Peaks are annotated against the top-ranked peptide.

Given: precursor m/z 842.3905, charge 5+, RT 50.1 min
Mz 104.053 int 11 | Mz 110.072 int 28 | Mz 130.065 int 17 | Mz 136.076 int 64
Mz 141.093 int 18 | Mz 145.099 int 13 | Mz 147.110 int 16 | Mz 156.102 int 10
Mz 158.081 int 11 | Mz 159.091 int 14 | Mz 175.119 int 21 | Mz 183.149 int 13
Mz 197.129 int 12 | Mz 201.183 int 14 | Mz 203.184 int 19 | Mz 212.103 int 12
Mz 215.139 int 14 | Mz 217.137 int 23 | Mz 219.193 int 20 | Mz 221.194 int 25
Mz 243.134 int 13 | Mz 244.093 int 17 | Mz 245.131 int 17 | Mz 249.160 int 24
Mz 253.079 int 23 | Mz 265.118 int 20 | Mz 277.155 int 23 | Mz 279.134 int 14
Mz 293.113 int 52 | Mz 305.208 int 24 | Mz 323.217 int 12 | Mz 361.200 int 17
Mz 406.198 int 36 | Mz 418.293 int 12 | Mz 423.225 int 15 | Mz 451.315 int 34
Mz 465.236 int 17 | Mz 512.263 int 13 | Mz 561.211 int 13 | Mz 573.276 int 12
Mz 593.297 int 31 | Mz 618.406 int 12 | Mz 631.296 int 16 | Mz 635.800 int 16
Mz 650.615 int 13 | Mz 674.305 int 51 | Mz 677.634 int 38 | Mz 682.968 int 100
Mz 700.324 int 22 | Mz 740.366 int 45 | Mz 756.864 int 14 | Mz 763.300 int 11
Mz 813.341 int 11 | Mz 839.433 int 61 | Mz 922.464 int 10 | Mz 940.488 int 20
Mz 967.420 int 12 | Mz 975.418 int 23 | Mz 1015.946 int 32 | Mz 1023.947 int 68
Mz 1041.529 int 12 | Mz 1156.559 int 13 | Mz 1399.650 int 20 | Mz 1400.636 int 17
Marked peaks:
  175.119 y1+
  631.296 y5+
  967.420 y16++
  1015.946 y17++
  677.634 y17+++
  465.236 b1+
  593.297 b3+
  740.366 b4+
  839.433 b5+
  940.488 b6+
  1041.529 b7+
  1156.559 b8+
  1399.650 b11+
  922.464 b6-H2O+
  244.093 internal-GGE
  406.198 internal-LYE
  423.225 internal-PPVE
  104.053 imm M
  110.072 imm H
  136.076 imm Y
Likeliest peptide: [iTRAQ8plex]-C[Carbamidomethyl]GAFVTTDGGELM[Oxidation]LYELPPVEVHSC[Carbamidomethyl]DQNHPC[Carbamidomethyl]QAR
How sure: very likely
Other contenders: nothing close
Modifications: an iTRAQ 8-plex tag on the N-terminus, carbamidomethylation on C1, oxidation on M13, carbamidomethylation on C25 and carbamidomethylation on C31
Bonds covered: 12 of 33
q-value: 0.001
From protein: Uncharacterized protein (C7M84_005657, A0A423TH11)
Protein positions: 24-57
Organism: Penaeus vannamei
Precursor neutral mass: 4206.916 Da

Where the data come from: Species: Penaeus vannamei. Sample details: material: hepatopancreas; treatment: white spot syndrome virus infection; time: 12 h post infection. The protein sample was treated with trypsin for digestion. Instrument | Q Exactive HF.